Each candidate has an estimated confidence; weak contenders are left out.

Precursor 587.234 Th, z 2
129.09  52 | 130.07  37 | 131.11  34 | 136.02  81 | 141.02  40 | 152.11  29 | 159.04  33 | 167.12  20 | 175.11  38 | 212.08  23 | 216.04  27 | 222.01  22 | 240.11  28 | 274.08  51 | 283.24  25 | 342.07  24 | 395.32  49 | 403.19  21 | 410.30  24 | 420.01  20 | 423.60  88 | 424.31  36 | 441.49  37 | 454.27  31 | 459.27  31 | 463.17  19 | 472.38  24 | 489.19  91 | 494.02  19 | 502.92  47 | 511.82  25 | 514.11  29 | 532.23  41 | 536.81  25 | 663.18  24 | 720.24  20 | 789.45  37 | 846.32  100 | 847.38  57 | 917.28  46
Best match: ASAGS(+79.97)GMEEVR (prob. 99%)
PTMs: phosphorylation on S5
Elemental formula: C42H73N14O21PS
Calculated monoisotopic mass: 1172.4533 Da
Explained intensity: 38%
Cleavages seen: 7 of 10
Source protein: Transmembrane protein 47 (Tmem47, Q9JJG6)
Observed mass: 1172.453 Da
What each peak is:
b2-H2O	141.02
b2	159.04
y1	175.11
b3-H2O	212.08
y2	274.08
y7-H3PO4 2+	395.32
y3	403.19
y9-H3PO4 2+	459.27
y10-H3PO4 2+	502.92
y4	532.23
y5	663.18
y6	720.24
y8-H3PO4	846.32
y8-H3PO4 13C	847.38

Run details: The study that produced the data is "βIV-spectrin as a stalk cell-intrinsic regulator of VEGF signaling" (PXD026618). Species of origin: Mus musculus. Recorded for this sample: material: endothelial cells; extract: phosphopeptide enrichment, TiO2. Source instrument: Orbitrap Fusion Lumos. Low-resolution MS/MS; allow 0.5 m/z on fragment masses.